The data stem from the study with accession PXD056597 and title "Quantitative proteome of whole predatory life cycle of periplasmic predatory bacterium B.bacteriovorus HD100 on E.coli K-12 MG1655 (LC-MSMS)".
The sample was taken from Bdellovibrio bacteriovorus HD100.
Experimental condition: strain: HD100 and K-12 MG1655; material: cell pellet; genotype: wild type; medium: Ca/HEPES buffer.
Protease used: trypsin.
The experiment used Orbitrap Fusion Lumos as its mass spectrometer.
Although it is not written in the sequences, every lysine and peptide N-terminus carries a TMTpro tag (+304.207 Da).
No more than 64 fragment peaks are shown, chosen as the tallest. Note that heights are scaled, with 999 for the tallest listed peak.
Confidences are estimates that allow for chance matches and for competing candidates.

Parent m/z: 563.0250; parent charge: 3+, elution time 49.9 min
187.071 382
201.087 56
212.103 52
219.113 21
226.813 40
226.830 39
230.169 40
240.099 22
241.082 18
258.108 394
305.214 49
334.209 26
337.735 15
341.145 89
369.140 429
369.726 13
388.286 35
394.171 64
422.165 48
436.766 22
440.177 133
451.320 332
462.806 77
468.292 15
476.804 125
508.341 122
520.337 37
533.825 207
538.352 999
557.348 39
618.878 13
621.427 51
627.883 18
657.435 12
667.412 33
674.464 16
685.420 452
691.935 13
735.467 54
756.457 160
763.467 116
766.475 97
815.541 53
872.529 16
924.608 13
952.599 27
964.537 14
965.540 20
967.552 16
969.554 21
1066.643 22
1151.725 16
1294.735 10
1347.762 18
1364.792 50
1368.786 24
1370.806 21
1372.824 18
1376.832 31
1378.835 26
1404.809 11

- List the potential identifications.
  - RAGLLHNIGK (prob. 99%)

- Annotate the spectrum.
  305.21 -> intact tag | 436.77 -> y(5)^2+ | 451.32 -> y(1) | 468.29 -> b(6)-17^2+ | 476.80 -> b(6)^2+ | 508.34 -> y(2) | 533.83 -> b(7)^2+ | 557.35 -> precursor-17^3+ | 618.88 -> b(9)^2+ | 621.43 -> y(3) | 735.47 -> y(4) | 815.54 -> b(5) | 872.53 -> y(5) | 924.61 -> a(6) | 952.60 -> b(6) | 1066.64 -> b(7)

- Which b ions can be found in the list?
  b5, b6, b7 and b9.

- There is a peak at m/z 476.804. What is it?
  m/z 476.804: b(6)^2+, the first 6 residues (RAGLLH), charge 2+.